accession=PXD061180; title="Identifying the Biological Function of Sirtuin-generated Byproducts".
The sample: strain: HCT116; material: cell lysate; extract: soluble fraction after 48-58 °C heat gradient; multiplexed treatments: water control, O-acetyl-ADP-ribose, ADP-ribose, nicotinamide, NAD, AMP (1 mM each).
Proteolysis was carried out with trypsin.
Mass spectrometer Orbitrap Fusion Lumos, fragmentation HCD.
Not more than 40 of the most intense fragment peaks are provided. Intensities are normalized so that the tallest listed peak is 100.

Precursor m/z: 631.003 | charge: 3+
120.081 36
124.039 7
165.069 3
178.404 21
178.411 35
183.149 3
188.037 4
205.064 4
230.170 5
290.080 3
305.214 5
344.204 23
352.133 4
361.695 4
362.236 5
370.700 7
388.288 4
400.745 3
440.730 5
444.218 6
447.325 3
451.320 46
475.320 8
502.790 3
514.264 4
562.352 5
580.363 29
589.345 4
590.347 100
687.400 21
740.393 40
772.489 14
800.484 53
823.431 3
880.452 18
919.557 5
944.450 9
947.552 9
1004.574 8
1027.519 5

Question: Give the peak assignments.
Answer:
b3: 590.35
b5: 800.48
y1: 451.32
y3: 740.39
imm(F): 120.08
y2: 580.36
b4: 687.40
y5-CH4SO: 880.45
a5: 772.49
y5: 944.45
b6: 947.55
b2: 475.32
b7: 1004.57
y3 2+: 370.70
y4 2+: 444.22
intact tag: 305.21
a6: 919.56
a3: 562.35
y6-CH4SO: 1027.52
b1: 362.24
internal FGM[Oxidation]: 352.13
internal GM[Oxidation]: 205.06
y3-H2O 2+: 361.70
y4-CH4SO: 823.43
a2: 447.33
internal C[Carbamidomethyl]E: 290.08

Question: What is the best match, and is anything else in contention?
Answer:
1. [TMTpro]-GLDPLFGM[Oxidation]C[Carbamidomethyl]EK[TMTpro] (0.99)

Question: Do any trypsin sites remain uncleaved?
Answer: Zero.

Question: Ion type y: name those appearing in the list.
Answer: y1, y2, y3, y4 and y5.

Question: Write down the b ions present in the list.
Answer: b1, b2, b3, b4, b5, b6 and b7.